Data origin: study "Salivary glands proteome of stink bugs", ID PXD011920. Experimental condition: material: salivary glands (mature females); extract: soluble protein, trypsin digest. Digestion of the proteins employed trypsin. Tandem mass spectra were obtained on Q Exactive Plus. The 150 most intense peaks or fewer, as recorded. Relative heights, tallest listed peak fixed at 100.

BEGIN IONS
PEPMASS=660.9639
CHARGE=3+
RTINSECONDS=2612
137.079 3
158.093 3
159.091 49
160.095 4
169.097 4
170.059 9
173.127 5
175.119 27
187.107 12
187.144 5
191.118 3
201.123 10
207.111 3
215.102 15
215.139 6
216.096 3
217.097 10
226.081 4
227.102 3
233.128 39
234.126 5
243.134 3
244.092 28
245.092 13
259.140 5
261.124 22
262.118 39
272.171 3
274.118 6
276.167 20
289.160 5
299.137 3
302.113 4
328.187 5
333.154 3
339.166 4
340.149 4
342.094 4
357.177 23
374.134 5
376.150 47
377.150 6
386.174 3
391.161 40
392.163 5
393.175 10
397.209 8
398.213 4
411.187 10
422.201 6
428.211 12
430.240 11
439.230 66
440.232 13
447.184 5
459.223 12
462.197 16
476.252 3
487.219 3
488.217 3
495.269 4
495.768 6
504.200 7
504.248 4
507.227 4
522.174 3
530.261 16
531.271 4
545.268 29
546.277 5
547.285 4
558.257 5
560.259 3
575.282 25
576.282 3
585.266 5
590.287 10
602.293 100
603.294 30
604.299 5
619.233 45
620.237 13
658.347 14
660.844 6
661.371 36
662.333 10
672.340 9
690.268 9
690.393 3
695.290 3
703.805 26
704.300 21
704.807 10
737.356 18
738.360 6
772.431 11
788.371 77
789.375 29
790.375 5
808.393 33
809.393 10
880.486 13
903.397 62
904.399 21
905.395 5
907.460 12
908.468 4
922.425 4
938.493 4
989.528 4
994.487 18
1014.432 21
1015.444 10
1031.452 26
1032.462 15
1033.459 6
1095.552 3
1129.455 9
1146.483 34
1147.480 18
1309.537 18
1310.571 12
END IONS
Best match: FNELAPYDQDWYYTR
Assignment confidence: 99%
Other contenders: n/a
Matched intensity: 70%; Cleavages seen: 13 of 14; Order taken from the database: F1-N2
What each peak is:
y1-NH3+: 158.093
immonium W: 159.091
immonium W 13C: 160.095
internal AP: 169.097
y1+: 175.119
internal EL-CO: 215.139
internal NE-CO: 216.096
internal NE-H2O: 226.081
internal PY-CO: 233.128
a2+: 234.126
internal EL: 243.134
internal NE: 244.092
b2-NH3+: 245.092
y2-NH3+: 259.140
internal PY: 261.124
b2+: 262.118
internal DW-CO: 274.118
y2+: 276.167
internal DW: 302.113
internal NEL-H2O: 339.166
internal NEL: 357.177
b3-NH3+: 374.134
internal PYD: 376.150
internal PYD 13C: 377.150
y5-NH3++: 386.174
b3+: 391.161
b3+ 13C: 392.163
y3-NH3+: 422.201
internal NELA: 428.211
y3+: 439.230
y3+ 13C: 440.232
internal APYD: 447.184
a4+: 476.252
b4-NH3+: 487.219
b4+: 504.248
y7-H2O++: 507.227
a5+: 547.285
b5-NH3+: 558.257
b5+: 575.282
b5+ 13C: 576.282
y4-NH3+: 585.266
y4+: 602.293
y4+ 13C: 603.294
y4+ 13C2: 604.299
internal PYDQD: 619.233
internal PYDQD 13C: 620.237
b6+: 672.340
y10-NH3++: 695.290
y10++: 703.805
y10++ 13C: 704.300
y10++ 13C2: 704.807
y5+: 788.371
y5+ 13C: 789.375
y5+ 13C2: 790.375
y6+: 903.397
y6+ 13C: 904.399
y6+ 13C2: 905.395
y7-NH3+: 1014.432
y7+: 1031.452
y7+ 13C: 1032.462
y7+ 13C2: 1033.459
y8-NH3+: 1129.455
y8+: 1146.483
y8+ 13C: 1147.480
y9+: 1309.537